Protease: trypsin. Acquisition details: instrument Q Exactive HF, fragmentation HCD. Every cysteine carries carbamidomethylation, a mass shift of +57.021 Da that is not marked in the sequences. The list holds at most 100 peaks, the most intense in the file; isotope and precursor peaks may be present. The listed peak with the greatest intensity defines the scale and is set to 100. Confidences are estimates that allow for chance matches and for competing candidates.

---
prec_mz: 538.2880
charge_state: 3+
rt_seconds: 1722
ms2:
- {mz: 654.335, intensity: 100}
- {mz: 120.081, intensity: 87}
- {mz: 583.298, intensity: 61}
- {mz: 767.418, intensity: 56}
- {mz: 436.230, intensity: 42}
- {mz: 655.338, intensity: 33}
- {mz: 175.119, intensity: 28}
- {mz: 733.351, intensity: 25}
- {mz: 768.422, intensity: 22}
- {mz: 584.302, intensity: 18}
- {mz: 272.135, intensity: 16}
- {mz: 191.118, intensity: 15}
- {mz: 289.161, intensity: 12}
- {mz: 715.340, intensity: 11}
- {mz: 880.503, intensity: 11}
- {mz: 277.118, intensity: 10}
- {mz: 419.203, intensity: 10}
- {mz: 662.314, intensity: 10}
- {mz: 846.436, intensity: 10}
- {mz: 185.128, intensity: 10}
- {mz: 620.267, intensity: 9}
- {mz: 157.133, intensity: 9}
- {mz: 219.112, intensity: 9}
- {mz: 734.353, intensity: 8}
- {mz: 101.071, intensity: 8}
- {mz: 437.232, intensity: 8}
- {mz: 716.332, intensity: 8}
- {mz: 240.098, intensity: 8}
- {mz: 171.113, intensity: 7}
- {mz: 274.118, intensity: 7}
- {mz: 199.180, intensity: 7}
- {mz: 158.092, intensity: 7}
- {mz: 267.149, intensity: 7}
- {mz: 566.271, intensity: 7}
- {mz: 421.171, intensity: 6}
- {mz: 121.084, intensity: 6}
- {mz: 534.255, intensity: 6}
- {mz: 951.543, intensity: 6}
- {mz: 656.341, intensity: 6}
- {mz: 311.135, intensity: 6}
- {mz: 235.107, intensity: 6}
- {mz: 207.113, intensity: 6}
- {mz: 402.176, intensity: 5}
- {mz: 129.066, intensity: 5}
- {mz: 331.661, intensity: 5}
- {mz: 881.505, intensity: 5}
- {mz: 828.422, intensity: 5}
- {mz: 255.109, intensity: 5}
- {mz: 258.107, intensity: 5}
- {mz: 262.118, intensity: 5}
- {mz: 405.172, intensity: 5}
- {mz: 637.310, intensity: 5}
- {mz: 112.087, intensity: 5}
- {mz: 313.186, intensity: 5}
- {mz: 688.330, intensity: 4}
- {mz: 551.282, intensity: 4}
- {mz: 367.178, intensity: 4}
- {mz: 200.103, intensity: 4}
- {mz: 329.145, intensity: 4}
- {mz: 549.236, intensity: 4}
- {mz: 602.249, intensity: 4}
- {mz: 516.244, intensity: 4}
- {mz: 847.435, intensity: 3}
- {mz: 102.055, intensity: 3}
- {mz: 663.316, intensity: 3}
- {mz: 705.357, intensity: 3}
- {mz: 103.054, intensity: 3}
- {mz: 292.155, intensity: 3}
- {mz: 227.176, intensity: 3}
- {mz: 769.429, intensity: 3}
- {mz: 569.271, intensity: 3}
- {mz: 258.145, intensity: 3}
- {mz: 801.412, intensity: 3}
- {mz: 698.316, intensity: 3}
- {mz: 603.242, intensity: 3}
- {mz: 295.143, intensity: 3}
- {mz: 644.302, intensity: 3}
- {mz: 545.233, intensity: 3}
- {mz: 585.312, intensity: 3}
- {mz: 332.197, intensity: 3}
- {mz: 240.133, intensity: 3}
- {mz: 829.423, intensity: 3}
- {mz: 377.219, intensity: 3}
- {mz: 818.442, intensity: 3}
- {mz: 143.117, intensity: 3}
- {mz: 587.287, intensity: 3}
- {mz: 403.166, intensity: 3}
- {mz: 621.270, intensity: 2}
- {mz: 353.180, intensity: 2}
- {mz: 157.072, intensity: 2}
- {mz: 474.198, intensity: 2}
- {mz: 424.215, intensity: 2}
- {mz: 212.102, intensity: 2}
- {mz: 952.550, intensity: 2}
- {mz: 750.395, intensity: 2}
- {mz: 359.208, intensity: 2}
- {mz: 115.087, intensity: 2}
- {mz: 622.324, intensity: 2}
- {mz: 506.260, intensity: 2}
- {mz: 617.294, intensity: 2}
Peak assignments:
y(1) +R	175.119
y(2) +N	289.161
y(3) +F	436.230
y(4) +F	583.298
y(4)^2	292.155
y(5) +A	654.335
y(6) +I	767.418
y(7) +L	880.503
y(8) +A	951.543
b(2) +IG	171.113
b(3) +S	258.145
b(5) +FE	534.255
b(6) +Q	662.314
b(7) +A	733.351
b(8) +L	846.436
y(1)-NH3	158.092
y(2)-NH3	272.135
y(3)-NH3	419.203
y(4)-NH3	566.271
y(5)-NH3	637.310
b(3)-H2O	240.133
b(5)-H2O	516.244
b(6)-H2O	644.302
b(7)-H2O	715.340
b(8)-H2O	828.422
a(2)	143.117
a(5)	506.260
a(7)	705.357
a(8)	818.442
int. AL-CO	157.133
int. AL	185.128
int. AF-CO	191.118
int. LI-CO	199.180
int. QA	200.103
int. SF-CO	207.113
int. AF	219.112
int. LI	227.176
int. SF	235.107
int. EQ-H2O	240.098
int. EQ	258.107
int. FN	262.118
int. FF-CO	267.149
int. FE	277.118
int. FF	295.143
int. EQA-H2O	311.135
int. QAL	313.186
int. EQA	329.145
int. IAF	332.197
int. GSFE	421.171
imm(Q)	101.071
imm(E)	102.055
imm(R-NH3)	112.087
imm(F)	120.081
imm(F) iso1	121.084
y(3) iso1	437.232
y(4) iso1	584.302
y(5) iso1	655.338
y(5) iso2	656.341
b(6) iso1	663.316
b(7) iso1	734.353
y(6) iso1	768.422
y(6) iso2	769.429
b(8)-H2O iso1	829.423
b(8) iso1	847.435
y(7) iso1	881.505
y(8) iso1	952.550
Likeliest peptide: IGSFEQALIAFFNR (firm)
Modified residues: none | Molecular formula: C76H113N19O20 | Theoretical neutral mass: 1611.8409 Da | Intensity explained: 87% | Cleavages seen: 11 of 13 | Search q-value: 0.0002 | Stretches of unproven order: I1-G2, F4-E5